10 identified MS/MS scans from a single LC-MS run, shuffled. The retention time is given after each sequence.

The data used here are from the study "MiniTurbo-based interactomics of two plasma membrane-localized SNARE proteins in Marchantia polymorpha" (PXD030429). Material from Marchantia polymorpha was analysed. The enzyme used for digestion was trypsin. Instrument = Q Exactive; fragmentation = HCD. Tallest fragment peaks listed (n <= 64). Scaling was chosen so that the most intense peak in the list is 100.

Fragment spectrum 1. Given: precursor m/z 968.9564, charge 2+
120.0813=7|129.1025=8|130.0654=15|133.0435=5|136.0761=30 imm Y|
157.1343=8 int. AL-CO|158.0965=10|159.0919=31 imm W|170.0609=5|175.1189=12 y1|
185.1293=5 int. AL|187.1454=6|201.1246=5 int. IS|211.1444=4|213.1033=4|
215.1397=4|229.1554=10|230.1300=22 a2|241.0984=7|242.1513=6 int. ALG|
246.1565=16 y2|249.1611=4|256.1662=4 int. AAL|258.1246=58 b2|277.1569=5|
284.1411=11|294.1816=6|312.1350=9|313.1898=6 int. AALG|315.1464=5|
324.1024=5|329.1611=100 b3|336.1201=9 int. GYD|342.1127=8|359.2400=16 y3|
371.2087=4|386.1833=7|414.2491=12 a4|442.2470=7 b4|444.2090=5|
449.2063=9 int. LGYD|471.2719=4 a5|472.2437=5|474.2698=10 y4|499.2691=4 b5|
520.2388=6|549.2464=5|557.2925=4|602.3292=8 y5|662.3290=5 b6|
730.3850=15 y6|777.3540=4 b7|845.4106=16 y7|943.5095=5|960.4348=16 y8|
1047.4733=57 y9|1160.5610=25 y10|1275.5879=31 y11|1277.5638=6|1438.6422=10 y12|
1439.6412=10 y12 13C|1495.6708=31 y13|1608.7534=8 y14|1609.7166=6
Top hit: WAALGYDISDDQQDIAR
Match confidence: 0.99
Retention time: 79.2 min

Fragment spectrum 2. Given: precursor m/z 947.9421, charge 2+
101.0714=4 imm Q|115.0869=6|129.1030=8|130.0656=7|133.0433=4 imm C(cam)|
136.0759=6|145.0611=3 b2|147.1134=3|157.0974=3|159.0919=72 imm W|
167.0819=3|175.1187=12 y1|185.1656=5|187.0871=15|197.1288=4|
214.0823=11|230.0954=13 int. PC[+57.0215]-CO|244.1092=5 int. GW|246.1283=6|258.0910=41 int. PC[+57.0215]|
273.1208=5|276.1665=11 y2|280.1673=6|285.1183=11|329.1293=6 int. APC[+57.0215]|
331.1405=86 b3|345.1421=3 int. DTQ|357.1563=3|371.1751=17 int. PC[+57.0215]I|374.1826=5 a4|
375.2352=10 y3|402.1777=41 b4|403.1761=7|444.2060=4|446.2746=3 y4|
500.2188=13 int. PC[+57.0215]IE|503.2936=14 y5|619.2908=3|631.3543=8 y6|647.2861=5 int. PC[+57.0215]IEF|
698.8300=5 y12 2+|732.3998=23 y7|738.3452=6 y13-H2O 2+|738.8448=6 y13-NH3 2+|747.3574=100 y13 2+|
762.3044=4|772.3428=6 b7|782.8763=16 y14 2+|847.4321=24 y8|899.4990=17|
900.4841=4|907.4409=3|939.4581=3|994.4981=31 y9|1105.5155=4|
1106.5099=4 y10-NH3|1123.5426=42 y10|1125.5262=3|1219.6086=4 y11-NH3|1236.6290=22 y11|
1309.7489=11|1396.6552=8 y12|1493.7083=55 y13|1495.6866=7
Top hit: SGWAPC[+57.0215]IEFDTQGAVTR
Match confidence: 0.99
Retention time: 80.0 min

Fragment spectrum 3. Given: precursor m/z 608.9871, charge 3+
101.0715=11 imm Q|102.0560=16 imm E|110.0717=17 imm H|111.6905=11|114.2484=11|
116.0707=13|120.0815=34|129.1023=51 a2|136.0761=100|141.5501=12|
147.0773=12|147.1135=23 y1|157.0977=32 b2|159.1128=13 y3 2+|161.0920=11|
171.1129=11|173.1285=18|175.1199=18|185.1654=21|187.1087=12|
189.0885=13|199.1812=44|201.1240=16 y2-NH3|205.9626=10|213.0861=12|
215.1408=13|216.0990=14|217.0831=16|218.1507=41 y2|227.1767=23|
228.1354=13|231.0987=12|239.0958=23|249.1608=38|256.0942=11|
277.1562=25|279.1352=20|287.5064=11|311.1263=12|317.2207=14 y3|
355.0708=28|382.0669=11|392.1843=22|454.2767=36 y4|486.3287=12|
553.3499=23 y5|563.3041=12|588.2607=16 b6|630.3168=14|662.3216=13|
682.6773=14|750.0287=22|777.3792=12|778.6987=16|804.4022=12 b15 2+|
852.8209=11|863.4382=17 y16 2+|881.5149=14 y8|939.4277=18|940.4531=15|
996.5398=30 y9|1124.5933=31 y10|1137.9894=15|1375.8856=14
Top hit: VGSETNIQDNTLVHVAK
Match confidence: 0.99
Retention time: 53.5 min

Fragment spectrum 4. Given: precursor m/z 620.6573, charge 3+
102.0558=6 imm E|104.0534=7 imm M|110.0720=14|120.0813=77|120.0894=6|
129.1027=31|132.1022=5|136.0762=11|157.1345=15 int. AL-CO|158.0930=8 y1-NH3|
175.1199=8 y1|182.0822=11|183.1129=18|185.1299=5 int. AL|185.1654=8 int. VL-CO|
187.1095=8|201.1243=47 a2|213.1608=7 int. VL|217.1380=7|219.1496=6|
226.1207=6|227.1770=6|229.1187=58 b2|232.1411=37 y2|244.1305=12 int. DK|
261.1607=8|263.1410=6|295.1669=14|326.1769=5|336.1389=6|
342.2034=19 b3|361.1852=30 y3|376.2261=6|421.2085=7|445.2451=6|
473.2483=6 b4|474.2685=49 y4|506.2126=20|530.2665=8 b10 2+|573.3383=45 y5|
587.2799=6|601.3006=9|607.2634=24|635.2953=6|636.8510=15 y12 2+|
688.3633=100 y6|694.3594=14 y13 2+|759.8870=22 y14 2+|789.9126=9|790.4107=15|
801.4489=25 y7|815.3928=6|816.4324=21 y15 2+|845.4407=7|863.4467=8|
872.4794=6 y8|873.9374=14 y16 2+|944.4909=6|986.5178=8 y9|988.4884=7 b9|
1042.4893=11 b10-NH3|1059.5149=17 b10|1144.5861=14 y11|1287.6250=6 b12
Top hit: LDLMDKGTNALDVLEGR
Match confidence: 0.99
Retention time: 83.8 min

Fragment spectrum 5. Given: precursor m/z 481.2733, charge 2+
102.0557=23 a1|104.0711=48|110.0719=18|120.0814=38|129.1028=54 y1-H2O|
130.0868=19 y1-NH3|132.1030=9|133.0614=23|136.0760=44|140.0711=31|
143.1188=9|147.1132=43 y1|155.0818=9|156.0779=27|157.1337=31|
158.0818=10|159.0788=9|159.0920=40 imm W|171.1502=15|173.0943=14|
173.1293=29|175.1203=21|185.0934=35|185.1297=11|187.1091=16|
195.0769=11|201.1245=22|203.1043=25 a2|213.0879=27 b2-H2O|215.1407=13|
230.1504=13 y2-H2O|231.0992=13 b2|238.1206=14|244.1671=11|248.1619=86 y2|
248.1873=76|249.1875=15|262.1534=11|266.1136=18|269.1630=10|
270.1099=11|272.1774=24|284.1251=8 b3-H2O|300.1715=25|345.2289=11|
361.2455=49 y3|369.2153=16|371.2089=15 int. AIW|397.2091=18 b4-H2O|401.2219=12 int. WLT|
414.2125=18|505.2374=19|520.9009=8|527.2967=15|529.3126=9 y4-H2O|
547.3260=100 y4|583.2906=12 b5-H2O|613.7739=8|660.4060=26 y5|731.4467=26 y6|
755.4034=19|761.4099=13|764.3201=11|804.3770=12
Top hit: ETAIWLTK
Match confidence: 0.99
Likely interfering peptide: RQELLDALNESR, 3+, precursor 481.92. Ions: y1 175.1203, y2 262.1534, b3 414.2125, y4 505.2374, b4 527.2967, b6 755.4034
Retention time: 59.1 min

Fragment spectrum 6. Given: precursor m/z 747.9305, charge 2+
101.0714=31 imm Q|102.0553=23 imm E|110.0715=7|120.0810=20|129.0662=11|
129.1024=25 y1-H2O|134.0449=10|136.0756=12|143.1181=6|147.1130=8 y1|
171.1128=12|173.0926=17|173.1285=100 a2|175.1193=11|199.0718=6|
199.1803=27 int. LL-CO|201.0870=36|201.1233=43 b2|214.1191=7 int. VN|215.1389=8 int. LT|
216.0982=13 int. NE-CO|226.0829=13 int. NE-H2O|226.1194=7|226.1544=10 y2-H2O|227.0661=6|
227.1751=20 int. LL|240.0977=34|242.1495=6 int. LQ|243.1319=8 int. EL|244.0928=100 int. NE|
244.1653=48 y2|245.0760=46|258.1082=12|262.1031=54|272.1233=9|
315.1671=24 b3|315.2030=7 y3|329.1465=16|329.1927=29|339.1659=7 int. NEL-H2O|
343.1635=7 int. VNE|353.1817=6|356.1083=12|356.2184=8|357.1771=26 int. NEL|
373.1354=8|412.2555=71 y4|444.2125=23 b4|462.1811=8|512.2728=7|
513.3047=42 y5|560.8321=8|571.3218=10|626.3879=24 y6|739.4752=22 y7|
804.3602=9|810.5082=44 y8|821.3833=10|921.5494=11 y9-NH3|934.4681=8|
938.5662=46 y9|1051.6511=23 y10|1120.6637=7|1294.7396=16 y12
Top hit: TVNELQALLTPAPK
Match confidence: 0.99
Retention time: 82.4 min

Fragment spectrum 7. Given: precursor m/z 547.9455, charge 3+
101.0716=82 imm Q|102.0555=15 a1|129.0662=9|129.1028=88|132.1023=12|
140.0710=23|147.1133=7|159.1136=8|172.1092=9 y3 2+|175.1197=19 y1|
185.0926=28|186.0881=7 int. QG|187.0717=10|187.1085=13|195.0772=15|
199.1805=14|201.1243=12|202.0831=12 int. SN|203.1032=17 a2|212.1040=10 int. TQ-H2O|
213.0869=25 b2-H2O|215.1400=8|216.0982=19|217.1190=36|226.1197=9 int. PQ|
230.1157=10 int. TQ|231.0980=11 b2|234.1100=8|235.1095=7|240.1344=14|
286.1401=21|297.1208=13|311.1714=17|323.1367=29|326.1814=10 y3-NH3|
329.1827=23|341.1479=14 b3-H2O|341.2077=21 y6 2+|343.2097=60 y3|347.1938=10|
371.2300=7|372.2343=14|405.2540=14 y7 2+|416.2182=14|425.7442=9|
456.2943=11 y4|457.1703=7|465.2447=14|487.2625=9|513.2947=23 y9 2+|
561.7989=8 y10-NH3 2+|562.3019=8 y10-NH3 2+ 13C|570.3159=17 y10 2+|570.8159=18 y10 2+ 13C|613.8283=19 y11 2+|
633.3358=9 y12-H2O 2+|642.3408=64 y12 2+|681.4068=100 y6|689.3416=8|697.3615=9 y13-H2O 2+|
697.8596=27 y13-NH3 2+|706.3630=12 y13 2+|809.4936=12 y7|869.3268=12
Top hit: ETQGSNSEKPQIPAR
Match confidence: 0.99
Retention time: 26.6 min

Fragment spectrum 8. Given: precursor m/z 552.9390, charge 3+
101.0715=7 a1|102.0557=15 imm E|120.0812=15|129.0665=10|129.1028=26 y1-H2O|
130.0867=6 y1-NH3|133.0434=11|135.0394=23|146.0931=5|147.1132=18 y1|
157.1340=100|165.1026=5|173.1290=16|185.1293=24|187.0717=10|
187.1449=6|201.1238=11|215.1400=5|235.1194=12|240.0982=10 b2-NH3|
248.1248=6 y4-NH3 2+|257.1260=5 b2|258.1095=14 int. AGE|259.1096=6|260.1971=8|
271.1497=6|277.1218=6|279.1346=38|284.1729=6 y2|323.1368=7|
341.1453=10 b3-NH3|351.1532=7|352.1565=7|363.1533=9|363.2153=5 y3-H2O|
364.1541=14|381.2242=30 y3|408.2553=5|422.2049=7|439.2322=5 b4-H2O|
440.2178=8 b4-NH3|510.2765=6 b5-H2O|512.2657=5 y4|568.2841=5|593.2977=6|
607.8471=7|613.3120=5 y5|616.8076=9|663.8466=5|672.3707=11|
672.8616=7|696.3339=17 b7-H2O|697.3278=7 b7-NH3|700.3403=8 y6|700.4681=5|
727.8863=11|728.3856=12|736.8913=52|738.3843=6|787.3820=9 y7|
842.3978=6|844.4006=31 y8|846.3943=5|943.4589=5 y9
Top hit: QQTVAGEVGSSTMPHK
Match confidence: 0.99
Retention time: 37.2 min

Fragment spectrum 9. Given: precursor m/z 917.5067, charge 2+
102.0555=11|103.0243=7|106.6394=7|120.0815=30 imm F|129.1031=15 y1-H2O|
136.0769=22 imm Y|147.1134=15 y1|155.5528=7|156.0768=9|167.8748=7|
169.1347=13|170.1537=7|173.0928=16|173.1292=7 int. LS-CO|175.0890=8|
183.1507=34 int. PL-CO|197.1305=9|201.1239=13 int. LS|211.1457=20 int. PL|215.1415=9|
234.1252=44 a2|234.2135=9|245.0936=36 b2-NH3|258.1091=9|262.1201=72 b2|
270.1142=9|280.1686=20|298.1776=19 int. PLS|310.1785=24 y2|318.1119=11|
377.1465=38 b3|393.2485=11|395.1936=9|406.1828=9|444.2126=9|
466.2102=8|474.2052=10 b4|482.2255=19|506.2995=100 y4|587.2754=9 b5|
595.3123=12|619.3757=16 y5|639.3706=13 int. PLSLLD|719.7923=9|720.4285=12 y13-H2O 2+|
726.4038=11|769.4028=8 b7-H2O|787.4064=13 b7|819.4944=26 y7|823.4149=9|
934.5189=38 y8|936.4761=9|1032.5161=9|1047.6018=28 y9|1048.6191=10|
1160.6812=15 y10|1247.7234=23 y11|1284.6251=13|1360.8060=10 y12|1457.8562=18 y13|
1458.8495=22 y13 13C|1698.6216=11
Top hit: NFDPLSLLDSILPVYK
Match confidence: 0.99
Retention time: 102.0 min

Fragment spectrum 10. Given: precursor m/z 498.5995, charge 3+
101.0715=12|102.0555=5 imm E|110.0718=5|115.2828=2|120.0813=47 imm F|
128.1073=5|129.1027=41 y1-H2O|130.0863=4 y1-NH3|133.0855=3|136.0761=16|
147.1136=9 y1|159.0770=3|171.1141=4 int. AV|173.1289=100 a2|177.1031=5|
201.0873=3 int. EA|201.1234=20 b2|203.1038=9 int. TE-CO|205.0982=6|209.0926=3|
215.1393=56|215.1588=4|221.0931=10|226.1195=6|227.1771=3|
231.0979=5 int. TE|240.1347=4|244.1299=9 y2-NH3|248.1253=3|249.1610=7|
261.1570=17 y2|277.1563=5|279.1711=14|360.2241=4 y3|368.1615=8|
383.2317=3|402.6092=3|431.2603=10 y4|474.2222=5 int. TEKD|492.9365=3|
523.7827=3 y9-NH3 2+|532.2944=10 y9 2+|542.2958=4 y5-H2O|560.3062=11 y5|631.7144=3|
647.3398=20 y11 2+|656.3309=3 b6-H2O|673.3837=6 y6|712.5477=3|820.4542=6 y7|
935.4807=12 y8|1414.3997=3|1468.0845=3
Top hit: TVTEKDFLEAVNK
Match confidence: 0.99
Retention time: 65.8 min